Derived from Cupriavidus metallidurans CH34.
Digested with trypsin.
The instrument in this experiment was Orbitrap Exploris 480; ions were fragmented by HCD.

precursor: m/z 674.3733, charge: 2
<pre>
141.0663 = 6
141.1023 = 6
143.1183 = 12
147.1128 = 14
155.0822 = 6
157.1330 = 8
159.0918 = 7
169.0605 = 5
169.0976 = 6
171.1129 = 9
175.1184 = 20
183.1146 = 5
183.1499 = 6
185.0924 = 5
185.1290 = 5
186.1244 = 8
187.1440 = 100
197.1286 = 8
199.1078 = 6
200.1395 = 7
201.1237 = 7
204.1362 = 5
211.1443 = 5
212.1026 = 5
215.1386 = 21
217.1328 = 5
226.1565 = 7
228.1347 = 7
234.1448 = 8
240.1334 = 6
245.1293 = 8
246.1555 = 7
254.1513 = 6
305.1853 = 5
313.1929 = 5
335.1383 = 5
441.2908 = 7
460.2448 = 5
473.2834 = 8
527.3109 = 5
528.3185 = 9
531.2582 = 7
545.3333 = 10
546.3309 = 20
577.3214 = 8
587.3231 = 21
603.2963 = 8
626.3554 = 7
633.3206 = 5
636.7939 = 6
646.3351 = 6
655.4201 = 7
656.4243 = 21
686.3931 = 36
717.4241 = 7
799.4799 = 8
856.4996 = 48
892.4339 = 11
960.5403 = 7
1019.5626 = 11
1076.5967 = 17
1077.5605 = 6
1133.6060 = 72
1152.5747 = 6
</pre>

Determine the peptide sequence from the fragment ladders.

Precursor m/z 674.3733, charge 2+, neutral mass 1346.732 Da.

For the y series, read from the C-terminus and start from water plus a proton (19.018):
y1 175.1184: +156.1006 = R
y2 246.1555: +71.0371 = A
y4 473.2834: +227.1279 = possibly A + R, or L/I + N, or Q + V
y5 587.3231: +114.0397 = N
y6 686.3931: +99.0700 = V
y7 799.4799: +113.0868 = L/I
y8 856.4996: +57.0197 = G
y9 1019.5626: +163.0630 = Y
y 1133.6060: +114.0434 = a mass that would fit N, or G + G
Last y ion to whole peptide (MH+): 214.13 = possibly L/I + T

What the steps support is [214.13 Da][114.0434 Da]YGLVN[227.1279 Da]AR; they leave the rest open. Read L as L or I.

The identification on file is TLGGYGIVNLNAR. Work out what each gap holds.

214.13: TL, 214.132 by calculation
114.0434: GG, 114.043 by calculation
227.1279: LN, 227.127 by calculation
Total: 1346.731 Da calculated, 1346.732 Da from the precursor.

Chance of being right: 99%
Assigned peaks: 143.1183 -> int LG-CO; 171.1129 -> int LG; 175.1184 -> y1; 187.1440 -> a2; 197.1286 -> b2-H2O; 200.1395 -> int NL-CO; 215.1386 -> b2; 228.1347 -> int NL; 246.1555 -> y2; 254.1513 -> b3-H2O; 473.2834 -> y4; 531.2582 -> b6-H2O; 587.3231 -> y5; 686.3931 -> y6; 799.4799 -> y7; 856.4996 -> y8; 1019.5626 -> y9; 1133.6060 -> y11